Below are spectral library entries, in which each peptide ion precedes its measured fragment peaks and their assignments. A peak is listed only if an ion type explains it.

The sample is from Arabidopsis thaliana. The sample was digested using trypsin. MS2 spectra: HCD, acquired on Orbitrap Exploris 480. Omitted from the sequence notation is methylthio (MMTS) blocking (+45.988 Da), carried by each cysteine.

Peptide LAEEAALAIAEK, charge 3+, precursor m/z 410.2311
129.103 55 y1-H2O
130.087 48 y1-NH3
147.113 58 y1
157.134 100 a2
185.129 46 b2
258.146 26 y2-H2O
276.156 20 y2
329.183 32 y3-H2O
347.193 31 y3
385.210 18 internal EAAL
522.784 17 y10(2+)
558.303 68 y11(2+)
769.412 15 b8
Estimated confidence: almost certain, 98%

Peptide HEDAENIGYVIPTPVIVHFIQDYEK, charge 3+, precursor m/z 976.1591
120.081 17 imm. F
129.103 7 y1-H2O
130.086 8 y1-NH3
136.076 90 imm. Y
147.113 14 y1
169.134 9 internal PV-CO
171.113 13 internal IG
197.129 17 internal PV
199.108 13 internal PT
267.110 16 b2
310.213 8 internal VIP
320.161 10 internal GYV
395.229 15 internal PTPV
405.176 7 b7(2+)
433.686 36 b8(2+)
439.220 10 y3
453.174 8 b4
515.218 17 b9(2+)
540.261 10 y8(2+)
582.216 11 b5
682.307 8 y5
696.259 30 b6
744.397 47 y12(2+)
781.349 13 a7
794.926 7 y13(2+)
795.390 14 y6
809.343 41 b7
834.453 10 y14-H2O(2+)
843.450 31 y14(2+)
866.365 86 b8
899.996 7 y15(2+)
942.457 29 y7
1001.432 11 a9
1012.412 7 b9-NH3
1029.428 92 b9
1079.517 47 y8
1100.508 8 a10
1128.497 100 b10
1178.584 35 y9
1241.582 57 b11
1291.672 17 y10
1487.789 39 y12
1588.847 11 y13
1667.886 9 y14-H2O
1685.893 90 y14
1798.984 9 y15
Estimated confidence: almost certain, 99%

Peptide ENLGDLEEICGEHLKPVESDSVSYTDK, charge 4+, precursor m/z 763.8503
129.103 17 y1-H2O
136.076 21 imm. Y
147.114 15 y1
215.140 31 internal LE-CO
226.083 64 b2-H2O
227.068 15 b2-NH3
243.135 23 internal LE
244.094 100 b2
259.093 21 internal EE
262.141 24 y2
286.141 34 internal LGD
339.168 25 b3-H2O
363.188 21 y3
372.178 20 internal LEE
511.221 22 b5-H2O
613.287 48 y5
663.809 29 y12(2+)
799.377 20 y7
852.930 20 y15(2+)
1020.458 33 y18(2+)
1020.961 53 y18(2+) isotope
1077.000 47 y19(2+)
1130.492 23 y10
1141.519 16 y20(2+)
1206.048 23 y21(2+)
1326.609 91 y12
1454.710 17 y13
Estimated confidence: almost certain, 99%

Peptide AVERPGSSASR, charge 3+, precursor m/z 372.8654
143.118 46 a2
157.109 1 y1-H2O
158.093 2 y1-NH3
171.113 6 b2
175.119 6 y1
210.615 1 y4(2+)
228.633 1 b4(2+)
229.119 1 internal VE
245.125 2 y2-NH3
286.152 7 internal ER
322.163 1 y7-H2O(2+)
331.168 7 y7(2+)
333.189 2 y3
385.219 1 internal VER
400.705 3 y8-NH3(2+)
409.218 17 y8(2+)
420.223 2 y4
464.735 16 y9-H2O(2+)
473.740 100 y9(2+)
507.256 1 y5
514.269 1 y10-H2O(2+)
523.274 32 y10(2+)
564.275 4 y6
643.322 1 y7-H2O
644.308 2 y7-NH3
661.328 25 y7
784.396 1 b8
Estimated confidence: highly likely, 90%

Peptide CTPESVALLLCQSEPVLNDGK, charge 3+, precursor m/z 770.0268
122.010 15 a1
129.103 14 y1-H2O
197.129 9 internal PV
204.135 13 y2
223.057 35 a2
227.103 14 internal PE
251.052 13 b2
278.064 15 internal CQ
314.134 12 internal PES
371.709 25 y7(2+)
413.206 10 internal PESV
433.206 23 y4
539.286 11 internal PVLND
546.290 42 y5
597.326 22 internal PESVAL
734.285 8 b7
742.411 100 y7
829.362 9 b8-H2O
847.370 10 b8
871.452 11 y8
942.444 8 b9-H2O
958.484 37 y9
1235.548 18 y11
Estimated confidence: almost certain, 99%